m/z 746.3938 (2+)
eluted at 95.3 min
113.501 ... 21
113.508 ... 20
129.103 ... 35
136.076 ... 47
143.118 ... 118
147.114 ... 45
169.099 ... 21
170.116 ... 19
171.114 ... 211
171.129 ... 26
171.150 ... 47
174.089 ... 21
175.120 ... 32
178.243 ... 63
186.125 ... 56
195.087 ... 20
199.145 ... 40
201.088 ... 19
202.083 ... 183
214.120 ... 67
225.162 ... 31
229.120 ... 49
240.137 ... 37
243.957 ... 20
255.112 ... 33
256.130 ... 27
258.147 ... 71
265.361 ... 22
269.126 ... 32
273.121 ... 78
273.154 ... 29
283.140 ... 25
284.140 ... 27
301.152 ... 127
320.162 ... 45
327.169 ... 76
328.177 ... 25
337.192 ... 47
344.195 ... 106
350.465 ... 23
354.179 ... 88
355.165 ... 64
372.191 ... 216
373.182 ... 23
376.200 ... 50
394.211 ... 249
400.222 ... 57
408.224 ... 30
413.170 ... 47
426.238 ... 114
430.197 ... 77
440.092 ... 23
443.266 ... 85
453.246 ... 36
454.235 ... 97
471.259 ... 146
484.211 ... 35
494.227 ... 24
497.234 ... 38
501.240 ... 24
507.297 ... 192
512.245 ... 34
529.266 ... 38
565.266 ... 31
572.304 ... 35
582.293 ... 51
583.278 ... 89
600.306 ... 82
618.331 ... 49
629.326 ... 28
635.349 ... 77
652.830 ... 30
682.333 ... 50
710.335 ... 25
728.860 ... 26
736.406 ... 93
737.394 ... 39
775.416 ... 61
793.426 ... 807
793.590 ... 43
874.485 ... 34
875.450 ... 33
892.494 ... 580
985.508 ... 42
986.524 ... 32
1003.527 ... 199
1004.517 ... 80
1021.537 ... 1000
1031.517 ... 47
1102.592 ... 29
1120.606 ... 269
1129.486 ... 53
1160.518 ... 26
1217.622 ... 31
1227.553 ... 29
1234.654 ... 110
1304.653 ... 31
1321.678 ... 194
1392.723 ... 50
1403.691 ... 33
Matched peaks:
y1 +K: 147.11
y2 +W[+3.9949]: 337.19
y3 +G: 394.21
y4 +L: 507.30
y5 +Q: 635.35
y6 +T: 736.41
y7 +G: 793.43
y8 +V: 892.49
y9 +E: 1021.54
y10 +V: 1120.61
y11 +N: 1234.65
y12 +S: 1321.68
y13 +A: 1392.72
b2 +VA: 171.11
b3 +S: 258.15
b4 +N: 372.19
b5 +V: 471.26
b6 +E: 600.31
b10: 985.51
y1-18: 129.10
y2-17: 320.16
y3-18: 376.20
y5-17: 618.33
y7-18: 775.42
y8-18: 874.49
y9-18: 1003.53
y9-17: 1004.52
y10-18: 1102.59
y11-17: 1217.62
y12-17: 1304.65
y12-17(2+): 652.83
b3-18: 240.14
b4-18: 354.18
b4-17: 355.17
b5-18: 453.25
b5-17: 454.24
b6-18: 582.29
b6-17: 583.28
a2: 143.12
a4: 344.20
a5: 443.27
p-18(2+): 737.39
int SN-28: 174.09
int NV-28: 186.13
int SN: 202.08
int NV: 214.12
int VE: 229.12
int ASN-18: 255.11
int ASN: 273.12
int SNV-18: 283.14
int SNV: 301.15
int GTQL: 400.22
int SNVE: 430.20
Hits:
#1 VASNVEVGTQLGW[+3.9949]K - highly likely
Modifications: oxidation to kynurenine on W13 | Elemental formula: C65H106N18O22 | Calculated monoisotopic mass: 1490.7729 Da | Error: +0.1 ppm | Source protein: Probable voltage-dependent anion-selective channel (vdac-1, Q21752) | Location: 198-211 | Precursor neutral mass: 1490.773 Da | Order taken from the database: none

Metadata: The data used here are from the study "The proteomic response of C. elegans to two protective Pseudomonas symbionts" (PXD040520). Taxon: Caenorhabditis elegans. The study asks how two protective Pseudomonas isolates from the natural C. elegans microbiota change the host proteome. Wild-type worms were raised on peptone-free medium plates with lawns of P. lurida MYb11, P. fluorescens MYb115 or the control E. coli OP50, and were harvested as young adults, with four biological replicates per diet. Sample conditions: material: whole body; genotype: wild type; treatment: Pseudomonas lurida MYb11; time: 12 h post L4 (young adult); medium: peptone-free medium plates. The peptides come from proteins digested with trypsin. Instrument = Orbitrap Fusion Lumos; fragmentation = HCD.